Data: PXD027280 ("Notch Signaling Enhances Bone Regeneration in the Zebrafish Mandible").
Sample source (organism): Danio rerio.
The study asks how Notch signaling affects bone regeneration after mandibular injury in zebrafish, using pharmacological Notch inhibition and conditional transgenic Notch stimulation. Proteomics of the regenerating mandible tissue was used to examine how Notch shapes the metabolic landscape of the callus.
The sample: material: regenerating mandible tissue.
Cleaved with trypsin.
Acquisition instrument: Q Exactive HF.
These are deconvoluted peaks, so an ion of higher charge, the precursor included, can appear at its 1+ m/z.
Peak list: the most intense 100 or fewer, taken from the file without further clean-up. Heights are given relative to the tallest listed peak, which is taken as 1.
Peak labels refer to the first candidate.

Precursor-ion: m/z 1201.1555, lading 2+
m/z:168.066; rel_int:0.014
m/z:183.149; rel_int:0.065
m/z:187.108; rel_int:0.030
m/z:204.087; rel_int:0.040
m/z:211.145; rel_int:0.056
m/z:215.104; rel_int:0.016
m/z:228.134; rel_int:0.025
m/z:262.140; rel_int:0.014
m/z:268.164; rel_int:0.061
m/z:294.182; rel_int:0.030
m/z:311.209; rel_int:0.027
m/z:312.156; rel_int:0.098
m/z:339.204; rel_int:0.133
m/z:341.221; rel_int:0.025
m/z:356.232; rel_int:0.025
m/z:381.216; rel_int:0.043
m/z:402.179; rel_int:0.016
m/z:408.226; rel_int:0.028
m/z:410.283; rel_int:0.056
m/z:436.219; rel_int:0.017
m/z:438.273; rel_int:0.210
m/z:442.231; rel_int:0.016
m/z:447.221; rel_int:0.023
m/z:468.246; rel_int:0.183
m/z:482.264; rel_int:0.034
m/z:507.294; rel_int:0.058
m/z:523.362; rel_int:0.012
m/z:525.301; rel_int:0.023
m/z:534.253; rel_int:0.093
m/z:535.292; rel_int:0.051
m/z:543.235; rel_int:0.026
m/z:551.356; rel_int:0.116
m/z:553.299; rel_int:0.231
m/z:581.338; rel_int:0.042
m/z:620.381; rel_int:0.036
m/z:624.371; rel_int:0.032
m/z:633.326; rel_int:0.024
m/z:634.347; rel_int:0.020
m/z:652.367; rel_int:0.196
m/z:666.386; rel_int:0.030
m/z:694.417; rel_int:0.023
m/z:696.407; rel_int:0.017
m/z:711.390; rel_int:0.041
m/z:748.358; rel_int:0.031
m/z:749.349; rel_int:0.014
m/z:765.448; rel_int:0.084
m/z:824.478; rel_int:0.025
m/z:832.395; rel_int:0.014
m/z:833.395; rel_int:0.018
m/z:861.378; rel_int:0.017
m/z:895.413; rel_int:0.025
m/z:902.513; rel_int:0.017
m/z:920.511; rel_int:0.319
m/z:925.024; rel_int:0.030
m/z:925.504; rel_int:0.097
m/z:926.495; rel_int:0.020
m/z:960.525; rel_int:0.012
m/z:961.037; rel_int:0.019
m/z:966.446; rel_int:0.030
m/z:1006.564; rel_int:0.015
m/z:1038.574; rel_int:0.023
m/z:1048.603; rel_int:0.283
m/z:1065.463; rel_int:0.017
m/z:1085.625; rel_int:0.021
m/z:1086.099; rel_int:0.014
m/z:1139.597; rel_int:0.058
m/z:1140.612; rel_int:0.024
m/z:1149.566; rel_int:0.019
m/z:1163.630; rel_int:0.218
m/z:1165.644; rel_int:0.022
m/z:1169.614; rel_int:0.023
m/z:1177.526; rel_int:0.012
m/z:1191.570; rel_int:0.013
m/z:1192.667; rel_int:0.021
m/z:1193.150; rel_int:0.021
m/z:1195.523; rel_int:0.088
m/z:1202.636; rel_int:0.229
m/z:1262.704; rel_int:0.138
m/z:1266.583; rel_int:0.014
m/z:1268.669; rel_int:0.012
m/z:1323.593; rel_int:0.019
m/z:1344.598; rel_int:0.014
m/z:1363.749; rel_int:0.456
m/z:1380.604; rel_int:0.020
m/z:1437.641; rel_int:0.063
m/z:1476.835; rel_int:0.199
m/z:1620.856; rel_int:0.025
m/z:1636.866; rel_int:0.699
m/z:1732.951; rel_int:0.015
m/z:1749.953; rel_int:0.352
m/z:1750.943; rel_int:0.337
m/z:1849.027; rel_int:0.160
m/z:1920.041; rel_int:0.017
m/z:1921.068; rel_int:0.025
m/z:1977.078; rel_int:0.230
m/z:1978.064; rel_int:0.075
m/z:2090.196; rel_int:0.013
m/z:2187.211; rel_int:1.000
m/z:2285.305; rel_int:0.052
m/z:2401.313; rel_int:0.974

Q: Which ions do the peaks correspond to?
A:
  294.18 y(2)
  381.22 y(3)
  468.25 y(4)
  581.34 y(5)
  694.42 y(6)
  920.51 y(8)
  1048.60 y(9)
  1163.63 y(10)
  1262.70 y(11)
  1363.75 y(12)
  1476.84 y(13)
  1636.87 y(14)
  1749.95 y(15)
  1849.03 y(16)
  925.02 y(16)++
  1920.04 y(17)
  960.53 y(17)++
  1977.08 y(18)
  2187.21 y(20)
  215.10 b(2)
  312.16 b(3)
  482.26 b(5)
  553.30 b(6)
  652.37 b(7)
  765.45 b(8)
  1038.57 b(10)
  902.51 y(8)-H2O
  535.29 b(6)-H2O
  187.11 a(2)
  525.30 a(6)
  624.37 a(7)
  2401.31 precursor
  183.15 internal PI-CO
  211.15 internal PI
  228.13 internal GAV
  268.16 internal PIG
  339.20 internal PIGA
  341.22 internal IGAV
  438.27 internal PIGAV
  551.36 internal PIGAVI
  1750.94 y(15) isotope

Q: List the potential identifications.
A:
#1 DVPIGAVIC[Carbamidomethyl]ITVDKPELISSFK | 99%

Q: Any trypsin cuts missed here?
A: No missed cleavages.

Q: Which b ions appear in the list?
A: b2, b3, b5, b6, b7, b8 and b10.

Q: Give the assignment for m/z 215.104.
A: m/z 215.104 = b(2); the first 2 residues (DV), charge 1+.

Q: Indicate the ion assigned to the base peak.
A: You are looking at y(20) at m/z 2187.211, which corresponds to the last 20 residues (PIGAVICITVDKPELISSFK), charge 1+.